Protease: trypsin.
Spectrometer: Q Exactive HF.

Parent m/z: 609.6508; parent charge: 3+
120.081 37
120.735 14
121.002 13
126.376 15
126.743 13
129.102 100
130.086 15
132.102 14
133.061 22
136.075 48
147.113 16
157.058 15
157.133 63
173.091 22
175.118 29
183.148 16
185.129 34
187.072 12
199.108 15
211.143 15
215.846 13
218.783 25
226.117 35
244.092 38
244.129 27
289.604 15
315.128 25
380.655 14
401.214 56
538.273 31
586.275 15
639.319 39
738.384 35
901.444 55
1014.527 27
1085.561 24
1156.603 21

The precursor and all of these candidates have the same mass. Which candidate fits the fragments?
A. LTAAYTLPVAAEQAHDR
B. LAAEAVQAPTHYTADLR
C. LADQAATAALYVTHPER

C, namely LADQAATAALYVTHPER.

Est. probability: 99%
Ion assignments:
a2	157.133
y3	401.214
y7	901.444
imm. Y	136.075
y5	639.319
int DQ	244.092
y6	738.384
int AAT-H2O	226.117
b2	185.129
y4	538.273
y1	175.118
y8	1014.527
int AAT	244.129
int ADQ	315.128
y9	1085.561
int AT	173.091
y10	1156.603
int AD	187.072